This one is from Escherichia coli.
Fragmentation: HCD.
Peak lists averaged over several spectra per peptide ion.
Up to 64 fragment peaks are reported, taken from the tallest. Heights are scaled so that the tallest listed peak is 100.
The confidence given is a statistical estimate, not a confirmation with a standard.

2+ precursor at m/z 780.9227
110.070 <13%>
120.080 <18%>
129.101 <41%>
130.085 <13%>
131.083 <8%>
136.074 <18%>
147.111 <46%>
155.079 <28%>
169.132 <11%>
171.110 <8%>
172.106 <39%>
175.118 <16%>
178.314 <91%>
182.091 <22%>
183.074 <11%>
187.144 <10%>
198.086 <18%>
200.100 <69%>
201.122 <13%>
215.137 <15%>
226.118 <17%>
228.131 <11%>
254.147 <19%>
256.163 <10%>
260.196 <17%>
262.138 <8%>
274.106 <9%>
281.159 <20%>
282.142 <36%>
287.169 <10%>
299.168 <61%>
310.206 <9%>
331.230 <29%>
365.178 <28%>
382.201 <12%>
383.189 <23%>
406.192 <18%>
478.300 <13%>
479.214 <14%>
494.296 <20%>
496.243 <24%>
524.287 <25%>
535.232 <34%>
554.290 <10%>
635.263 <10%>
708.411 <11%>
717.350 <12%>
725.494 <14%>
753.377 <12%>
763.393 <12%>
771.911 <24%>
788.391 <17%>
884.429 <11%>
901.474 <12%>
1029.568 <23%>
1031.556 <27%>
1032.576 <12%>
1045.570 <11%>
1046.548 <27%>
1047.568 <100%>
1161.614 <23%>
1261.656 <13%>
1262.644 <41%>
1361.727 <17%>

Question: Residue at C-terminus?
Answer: It is lysine (K).

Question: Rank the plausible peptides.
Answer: QAVTNPQNTLF(+15.99)AIK (confident, 99%)

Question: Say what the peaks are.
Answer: 120.080 = Imm-F | 129.101 = y1-H2O | 130.085 = y1-NH3 | 147.111 = y1 | 171.110 = internal AV | 172.106 = a2 | 182.091 = b2-H2O | 183.074 = b2-NH3 | 187.144 = internal TL-CO | 200.100 = b2 | 201.122 = internal VT | 215.137 = internal TL | 226.118 = internal PQ | 260.196 = y2 | 281.159 = b3-H2O | 282.142 = b3-NH3 | 299.168 = b3 | 331.230 = y3 | 382.201 = b4-H2O | 383.189 = b4-NH3 | 494.296 = y4 | 496.243 = b5-H2O | 524.287 = y9 2+ | 554.290 = internal PQNTL | 717.350 = internal PQNTLF(+15.99) | 771.911 = precursor-H2O 2+ | 1029.568 = y9-H2O | 1047.568 = y9 | 1161.614 = y10 | 1361.727 = y12

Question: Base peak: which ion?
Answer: Peak at m/z 1047.568, assigned y9: the last 9 residues (PQNTLFAIK), charge 1+.

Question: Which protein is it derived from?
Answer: Chaperone protein DnaK (dnaK, P0A6Y8), residues 57 to 70.

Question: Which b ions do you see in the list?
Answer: b2 and b3.

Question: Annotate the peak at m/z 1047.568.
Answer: That peak, m/z 1047.568, is y9: the last 9 residues (PQNTLFAIK), charge 1+.